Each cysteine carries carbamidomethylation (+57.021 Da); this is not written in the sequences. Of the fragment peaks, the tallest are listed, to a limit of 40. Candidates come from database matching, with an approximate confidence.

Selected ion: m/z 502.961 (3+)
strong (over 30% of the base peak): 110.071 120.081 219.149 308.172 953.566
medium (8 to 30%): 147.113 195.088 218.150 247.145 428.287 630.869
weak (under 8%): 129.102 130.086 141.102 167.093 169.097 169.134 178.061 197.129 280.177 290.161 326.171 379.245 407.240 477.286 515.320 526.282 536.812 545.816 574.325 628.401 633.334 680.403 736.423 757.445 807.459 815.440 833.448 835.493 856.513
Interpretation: FVIGHPVEISPLAK - 99%
PTMs: none
Chemical formula: C72H115N17O18
Share of listed intensity explained: 90%
Bond coverage: 12 of 13
Order not shown by the fragments: P11-L12
Peaks accounted for:
110.071: immonium H
120.081: immonium F
129.102: y1-H2O
130.086: y1-NH3
147.113: y1
167.093: internal GH-CO
169.134: internal PV-CO
195.088: internal GH
197.129: internal PV
218.150: y2
219.149: a2
247.145: b2
308.172: internal IGH
326.171: internal PVE
407.240: internal VIGH
428.287: y4
477.286: y9²⁺
515.320: y5
536.812: y10-H2O²⁺
545.816: y10²⁺
574.325: y11²⁺
628.401: y6
630.869: y12²⁺
680.403: y13²⁺
757.445: y7
856.513: y8
953.566: y9

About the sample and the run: Proteolysis: trypsin. Spectra were acquired by HCD fragmentation; the instrument was Orbitrap Exploris 480.